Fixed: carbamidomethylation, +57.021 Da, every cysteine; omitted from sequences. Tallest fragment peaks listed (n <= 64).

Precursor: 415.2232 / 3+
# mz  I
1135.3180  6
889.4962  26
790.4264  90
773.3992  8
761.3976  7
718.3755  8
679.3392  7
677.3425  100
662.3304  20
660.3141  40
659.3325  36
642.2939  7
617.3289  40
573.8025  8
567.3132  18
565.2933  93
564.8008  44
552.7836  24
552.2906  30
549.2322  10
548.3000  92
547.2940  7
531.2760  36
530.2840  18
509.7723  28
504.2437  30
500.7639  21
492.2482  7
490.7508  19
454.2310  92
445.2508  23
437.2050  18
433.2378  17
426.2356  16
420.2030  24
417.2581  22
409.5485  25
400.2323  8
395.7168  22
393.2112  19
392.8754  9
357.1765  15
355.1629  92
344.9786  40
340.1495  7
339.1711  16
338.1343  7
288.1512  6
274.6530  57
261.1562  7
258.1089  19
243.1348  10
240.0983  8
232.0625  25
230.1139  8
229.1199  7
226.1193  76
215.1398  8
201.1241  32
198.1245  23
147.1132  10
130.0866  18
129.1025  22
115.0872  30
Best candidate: PQEVLEMRNK
ID confidence: firm, 99%
Alternative assignments: n/a
Modifications: none | Formula: C52H90N16O17S | Monoisotopic mass: 1242.6391 Da | Matched intensity: 76% | Protein's organism: Homo sapiens | Measured neutral mass: 1242.648 Da | Order not fixed by the main ion series: none
Fragment ions: 147.1132 y1, 261.1562 y2, 417.2581 y3, 548.3000 y4, 274.6530 y4(2+), 677.3425 y5, 339.1711 y5(2+), 790.4264 y6, 395.7168 y6(2+), 889.4962 y7, 445.2508 y7(2+), 509.7723 y8(2+), 573.8025 y9(2+), 226.1193 b2, 355.1629 b3, 454.2310 b4, 567.3132 b5, 129.1025 y1-H2O, 130.0866 y1-NH3, 400.2323 y3-NH3, 531.2760 y4-NH3, 659.3325 y5-H2O, 660.3141 y5-NH3, 773.3992 y6-NH3, 500.7639 y8-H2O(2+), 564.8008 y9-H2O(2+), 565.2933 y9-NH3(2+), 338.1343 b3-NH3, 437.2050 b4-NH3, 198.1245 a2, 426.2356 a4, 409.5485 p-NH3(3+), 201.1241 int. EV-CO, 215.1398 int. LE-CO, 229.1199 int. EV, 230.1139 int. QE-CO, 240.0983 int. QE-H2O, 243.1348 int. LE, 258.1089 int. QE, 288.1512 int. MR, 357.1765 int. QEV

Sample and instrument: Source organism: Homo sapiens. The fragments were produced by HCD.